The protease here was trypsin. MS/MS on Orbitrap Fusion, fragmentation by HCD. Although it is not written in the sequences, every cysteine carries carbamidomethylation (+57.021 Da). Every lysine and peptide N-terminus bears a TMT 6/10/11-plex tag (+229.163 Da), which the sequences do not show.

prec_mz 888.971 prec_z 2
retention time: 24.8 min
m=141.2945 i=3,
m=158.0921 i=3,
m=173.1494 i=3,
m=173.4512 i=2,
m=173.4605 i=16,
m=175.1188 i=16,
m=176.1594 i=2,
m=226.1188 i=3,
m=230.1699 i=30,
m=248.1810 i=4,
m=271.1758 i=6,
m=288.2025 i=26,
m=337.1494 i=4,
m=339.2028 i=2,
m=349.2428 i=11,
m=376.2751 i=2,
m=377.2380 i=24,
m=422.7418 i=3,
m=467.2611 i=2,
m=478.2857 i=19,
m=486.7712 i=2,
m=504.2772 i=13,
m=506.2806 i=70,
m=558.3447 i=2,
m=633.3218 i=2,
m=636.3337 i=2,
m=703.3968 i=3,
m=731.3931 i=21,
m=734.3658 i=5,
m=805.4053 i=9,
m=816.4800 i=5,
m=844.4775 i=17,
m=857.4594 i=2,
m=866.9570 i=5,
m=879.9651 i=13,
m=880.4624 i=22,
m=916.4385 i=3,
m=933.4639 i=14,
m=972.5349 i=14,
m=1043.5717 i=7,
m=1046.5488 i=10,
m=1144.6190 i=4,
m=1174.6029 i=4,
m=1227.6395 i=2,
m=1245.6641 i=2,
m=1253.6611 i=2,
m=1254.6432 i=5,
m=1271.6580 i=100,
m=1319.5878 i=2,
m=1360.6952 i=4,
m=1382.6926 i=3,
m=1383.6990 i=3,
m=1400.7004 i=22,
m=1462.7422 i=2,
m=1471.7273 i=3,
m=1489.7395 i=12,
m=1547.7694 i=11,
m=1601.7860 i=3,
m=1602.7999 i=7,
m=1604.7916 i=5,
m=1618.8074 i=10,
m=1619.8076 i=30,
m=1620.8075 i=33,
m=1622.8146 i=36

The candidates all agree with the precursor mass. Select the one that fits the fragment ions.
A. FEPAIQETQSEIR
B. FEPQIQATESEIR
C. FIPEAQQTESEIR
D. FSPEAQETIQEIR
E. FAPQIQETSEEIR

FEPQIQATESEIR, choice B. Matching b and y ions: 12 for A, 21 for B, 12 for C, 7 for D and 11 for E.

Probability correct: 0.99
Assignments: y11+ at 1271.66, b2+ at 506.28, tag ion at 230.17, y2+ at 288.20, b1+ at 377.24, y12+ at 1400.70, p-NH3++ at 880.46, b4+ at 731.39, a2+ at 478.29, b5+ at 844.48, y1+ at 175.12, y8+ at 933.46, b6+ at 972.53, y4+ at 504.28, p-H2O++ at 879.97, b11+ at 1489.74, a1+ at 349.24, y9+ at 1046.55, y7+ at 805.41, b7+ at 1043.57, y2-NH3+ at 271.18, a5+ at 816.48, y6+ at 734.37, b8+ at 1144.62, y10+ at 1174.60, b10+ at 1360.70, b11-H2O+ at 1471.73, y8-NH3+ at 916.44, a4+ at 703.40, y12-H2O+ M+1 at 1383.70, int. PQ at 226.12, y1-NH3+ at 158.09, y12-H2O+ at 1382.69, int. PQI at 339.20, y11++ at 636.33, int. PQIQ at 467.26, y5+ at 633.32